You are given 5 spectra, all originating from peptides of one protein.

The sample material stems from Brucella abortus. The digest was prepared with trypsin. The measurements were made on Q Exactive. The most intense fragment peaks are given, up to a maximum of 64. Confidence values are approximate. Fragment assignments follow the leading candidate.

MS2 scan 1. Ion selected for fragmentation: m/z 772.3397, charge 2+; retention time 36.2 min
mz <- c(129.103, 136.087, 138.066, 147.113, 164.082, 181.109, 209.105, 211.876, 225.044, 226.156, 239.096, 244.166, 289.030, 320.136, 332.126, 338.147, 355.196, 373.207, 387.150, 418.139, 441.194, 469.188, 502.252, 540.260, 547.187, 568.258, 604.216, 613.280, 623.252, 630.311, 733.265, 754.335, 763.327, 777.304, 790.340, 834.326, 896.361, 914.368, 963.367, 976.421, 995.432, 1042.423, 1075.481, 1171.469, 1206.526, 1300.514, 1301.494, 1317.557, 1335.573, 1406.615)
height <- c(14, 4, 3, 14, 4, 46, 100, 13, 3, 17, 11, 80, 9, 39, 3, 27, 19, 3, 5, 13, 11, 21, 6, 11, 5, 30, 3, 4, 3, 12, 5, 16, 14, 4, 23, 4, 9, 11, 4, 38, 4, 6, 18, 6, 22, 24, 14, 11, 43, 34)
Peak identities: y_1 +K (147.11); y_2 +P (244.17); y_3 +E (373.21); y_4 +E (502.25); y_5 +Q (630.31); y_6 +C(+57.02) (790.34); y_7 +W (976.42); y_8 +V (1075.48); y_9 +M (1206.53); y_10 +E (1335.57); y_11 +A (1406.62); b_2 +HA (209.11); b_3 +E (338.15); b_4 +M (469.19); b_5 +V (568.26); b_6 +W (754.34); b_7 +C(+57.02) (914.37); b_8 +Q (1042.42); b_9 +E (1171.47); b_10 +E (1300.51); y_1-H2O (129.10); y_2-H2O (226.16); y_3-H2O (355.20); y_5-NH3 (613.28); y_10-H2O (1317.56); b_3-H2O (320.14); b_7-H2O (896.36); a_2 (181.11); a_4 (441.19); a_5 (540.26); prec-H2O++ (763.33); int(AEM) (332.13); int(QEE) (387.15); int(C(+57.02)QE) (418.14); int(C(+57.02)QEE) (547.19); int(WC(+57.02)QE) (604.22)
Sequences that fit:
1) HAEMVWC(+57.02)QEEPK (99%)

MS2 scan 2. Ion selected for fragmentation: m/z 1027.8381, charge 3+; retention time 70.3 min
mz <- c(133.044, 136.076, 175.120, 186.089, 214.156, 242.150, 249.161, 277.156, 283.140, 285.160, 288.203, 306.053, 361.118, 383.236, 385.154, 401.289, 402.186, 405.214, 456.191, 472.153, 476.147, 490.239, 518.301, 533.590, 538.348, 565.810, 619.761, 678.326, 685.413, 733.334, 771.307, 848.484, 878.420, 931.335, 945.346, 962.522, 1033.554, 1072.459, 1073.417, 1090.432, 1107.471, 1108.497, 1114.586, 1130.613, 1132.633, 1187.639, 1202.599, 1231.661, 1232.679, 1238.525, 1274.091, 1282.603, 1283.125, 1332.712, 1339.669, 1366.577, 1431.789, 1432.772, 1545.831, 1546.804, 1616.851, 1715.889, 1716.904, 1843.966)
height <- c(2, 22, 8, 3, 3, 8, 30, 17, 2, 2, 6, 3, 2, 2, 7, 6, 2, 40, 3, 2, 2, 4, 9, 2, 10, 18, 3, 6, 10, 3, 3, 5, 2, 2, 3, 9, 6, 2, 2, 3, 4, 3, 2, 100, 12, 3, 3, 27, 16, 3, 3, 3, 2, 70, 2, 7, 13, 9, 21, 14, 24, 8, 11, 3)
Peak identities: y_1 +R (175.12); y_2 +L (288.20); y_3 +I (401.29); y_4 +H (538.35); y_5 +F (685.41); y_6 +Y (848.48); y_7 +N (962.52); y_8 +A (1033.55); y_9 +P (1130.61); y_9++ (565.81); y_10 +T (1231.66); y_11 +T (1332.71); y_12 +V (1431.79); y_13 +N (1545.83); y_14 +A (1616.85); y_15 +V (1715.89); y_16 +Q (1843.97); y_21++ (1202.60); y_22++ +C(+57.02) (1282.60); b_2 +YL (277.16); b_3 +Q (405.21); b_4 +L (518.30); b_5 +C(+57.02) (678.33); b_7 +AE (878.42); b_9 +DN (1107.47); b_10 +M (1238.53); b_11 +Q (1366.58); y_22-NH3++ (1274.09); b_9-NH3 (1090.43); a_2 (249.16); int(AN) (186.09); int(LQ-CO) (214.16); int(LQ) (242.15); int(PAN) (283.14); int(C(+57.02)AE) (361.12); int(C(+57.02)AED) (476.15); imm C(cam) (133.04); imm Y (136.08); y_15 isotope (1716.90)
Sequences that fit:
1) YLQLC(+57.02)AEDNMQVANVTTPANYFHILR (99%)

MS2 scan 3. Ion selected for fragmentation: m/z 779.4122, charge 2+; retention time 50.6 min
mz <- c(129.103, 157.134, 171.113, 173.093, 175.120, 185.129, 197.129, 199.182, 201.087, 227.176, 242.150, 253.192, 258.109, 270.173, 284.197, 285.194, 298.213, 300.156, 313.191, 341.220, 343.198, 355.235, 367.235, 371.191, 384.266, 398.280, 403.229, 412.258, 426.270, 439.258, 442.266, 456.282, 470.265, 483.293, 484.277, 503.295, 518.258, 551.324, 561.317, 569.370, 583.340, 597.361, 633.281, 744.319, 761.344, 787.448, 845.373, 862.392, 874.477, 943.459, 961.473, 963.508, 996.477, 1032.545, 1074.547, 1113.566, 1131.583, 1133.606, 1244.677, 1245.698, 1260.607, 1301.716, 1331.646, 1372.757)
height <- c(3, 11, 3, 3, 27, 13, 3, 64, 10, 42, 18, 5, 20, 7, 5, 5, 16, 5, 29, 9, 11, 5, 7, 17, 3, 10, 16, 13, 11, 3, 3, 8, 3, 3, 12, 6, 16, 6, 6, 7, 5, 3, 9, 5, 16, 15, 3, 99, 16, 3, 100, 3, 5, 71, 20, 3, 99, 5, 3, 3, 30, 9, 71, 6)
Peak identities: y_1 +R (175.12); y_3 +ID (403.23); y_4 +D (518.26); y_5 +D (633.28); y_6 +Q (761.34); y_7 +T (862.39); y_9 +LV (1074.55); y_11 +EG (1260.61); y_12 +A (1331.65); b_2 +LI (227.18); b_3 +A (298.21); b_5 +EG (484.28); b_6 +L (597.36); y_6-NH3 (744.32); y_7-NH3 (845.37); y_10-H2O (1113.57); a_2 (199.18); a_5 (456.28); a_6 (569.37); int(IA-CO) (157.13); int(GL) (171.11); int(AE-CO) (173.09); int(IA) (185.13); int(AE) (201.09); int(AEG) (258.11); int(EGL) (300.16); int(IAEG) (371.19); int(LVTQ) (442.27)
Sequences that fit:
1) LIAEGLVTQDDIDR (99%)

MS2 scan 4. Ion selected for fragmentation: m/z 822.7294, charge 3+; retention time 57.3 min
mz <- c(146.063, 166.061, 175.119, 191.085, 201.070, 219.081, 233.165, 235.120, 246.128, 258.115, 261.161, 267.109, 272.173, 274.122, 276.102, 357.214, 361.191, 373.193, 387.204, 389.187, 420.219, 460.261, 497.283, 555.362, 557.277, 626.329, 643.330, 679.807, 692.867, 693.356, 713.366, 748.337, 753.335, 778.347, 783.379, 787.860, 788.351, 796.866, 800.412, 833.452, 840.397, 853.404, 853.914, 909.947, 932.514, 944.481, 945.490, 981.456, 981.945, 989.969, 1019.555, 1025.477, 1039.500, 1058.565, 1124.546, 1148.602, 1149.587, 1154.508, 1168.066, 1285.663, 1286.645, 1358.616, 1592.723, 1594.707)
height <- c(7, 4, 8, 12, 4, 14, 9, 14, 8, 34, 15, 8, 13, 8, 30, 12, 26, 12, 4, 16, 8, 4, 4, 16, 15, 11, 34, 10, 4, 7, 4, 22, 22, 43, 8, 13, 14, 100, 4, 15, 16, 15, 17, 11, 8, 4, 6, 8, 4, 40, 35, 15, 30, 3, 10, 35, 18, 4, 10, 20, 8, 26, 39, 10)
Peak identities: y_1 +R (175.12); y_4 +SSA (420.22); y_5 +H (557.28); y_7 +PE (783.38); y_8 +G (840.40); y_10 +GQ (1025.48); y_11 +E (1154.51); y_13 +GF (1358.62); y_13++ (679.81); y_14++ +H (748.34); y_15 +P (1592.72); y_15++ (796.87); y_16++ +L (853.40); y_17++ +L (909.95); y_18++ +C(+57.02) (989.97); y_19++ +V (1039.50); y_21++ +GL (1124.55); y_22++ +S (1168.07); b_2 +MS (219.08); b_3 +G (276.10); b_4 +L (389.19); y_15-H2O++ (787.86); y_15-NH3++ (788.35); y_18-NH3++ (981.46); b_2-H2O (201.07); a_2 (191.09); a_4 (361.19); int(PH) (235.12); int(C(+57.02)L-CO) (246.13); int(EH) (267.11); int(C(+57.02)L) (274.12); int(SGLV) (357.21); int(LVC(+57.02)) (373.19); int(C(+57.02)LL) (387.20)
Sequences that fit:
1) MSGLVC(+57.02)LLPHGFEGQGPEHSSAR (99%)

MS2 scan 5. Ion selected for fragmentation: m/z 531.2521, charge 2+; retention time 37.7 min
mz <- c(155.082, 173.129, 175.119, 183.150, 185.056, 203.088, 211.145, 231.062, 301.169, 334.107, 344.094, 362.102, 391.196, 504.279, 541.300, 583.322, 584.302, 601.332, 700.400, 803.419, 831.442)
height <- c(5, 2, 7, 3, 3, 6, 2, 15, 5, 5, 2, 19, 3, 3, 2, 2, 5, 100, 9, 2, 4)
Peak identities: y_1 +R (175.12); y_3 +SE (391.20); y_4 +L (504.28); y_5 +P (601.33); y_5++ (301.17); y_6 +V (700.40); y_7 +M (831.44); b_2 +DD (231.06); b_3 +M (362.10); y_5-H2O (583.32); y_5-NH3 (584.30); b_3-H2O (344.09); a_3 (334.11); int(PL-CO) (183.15); int(PL) (211.15)
Sequences that fit:
1) DDMVPLSER (99%)

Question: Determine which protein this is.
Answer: 2-oxoglutarate dehydrogenase E1 component (sucA, Q57AX5).

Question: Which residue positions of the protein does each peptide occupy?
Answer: DDMVPLSER (394-402), LIAEGLVTQDDIDR (546-559), MSGLVCLLPHGFEGQGPEHSSAR (771-793), YLQLCAEDNMQVANVTTPANYFHILR (797-822), HAEMVWCQEEPK (935-946).

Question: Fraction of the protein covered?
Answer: They cover 8% of the protein, 84 of its 1004 residues.